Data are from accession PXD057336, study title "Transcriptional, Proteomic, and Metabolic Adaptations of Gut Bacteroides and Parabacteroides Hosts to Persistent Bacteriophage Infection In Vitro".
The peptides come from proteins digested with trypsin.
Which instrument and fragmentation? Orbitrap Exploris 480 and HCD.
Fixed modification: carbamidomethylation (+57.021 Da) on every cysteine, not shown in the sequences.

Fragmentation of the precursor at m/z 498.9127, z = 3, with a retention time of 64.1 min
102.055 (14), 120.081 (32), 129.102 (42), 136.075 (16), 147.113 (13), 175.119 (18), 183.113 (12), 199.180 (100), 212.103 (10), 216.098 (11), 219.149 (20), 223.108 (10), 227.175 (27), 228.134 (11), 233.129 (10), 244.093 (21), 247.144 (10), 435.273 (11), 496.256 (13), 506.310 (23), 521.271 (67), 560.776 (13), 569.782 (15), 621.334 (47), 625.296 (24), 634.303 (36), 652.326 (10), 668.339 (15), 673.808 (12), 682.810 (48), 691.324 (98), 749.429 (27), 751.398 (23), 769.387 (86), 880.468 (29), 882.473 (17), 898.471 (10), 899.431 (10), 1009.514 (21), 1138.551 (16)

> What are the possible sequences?
INEEEMKDAFLR
Estimated confidence: almost certain
Also possible: none

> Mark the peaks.
102.055 [imm(E)], 120.081 [imm(F)], 175.119 [y1+], 216.098 [int NE-CO], 228.134 [b2+], 244.093 [int NE], 435.273 [y3+], 496.256 [y8-H2O++], 506.310 [y4+], 560.776 [y9-H2O++], 569.782 [y9++], 621.334 [y5+], 625.296 [y10-H2O++], 634.303 [y10++], 682.810 [y11-NH3++], 691.324 [y11++], 749.429 [y6+], 880.468 [y7+], 1009.514 [y8+], 1138.551 [y9+]
Apparently also in the isolation window: IITFPNYK (2+), giving 147.113 [y1+], 227.175 [b2+], 521.271 [y4+], 668.339 [y5+], 769.387 [y6+], 882.473 [y7+]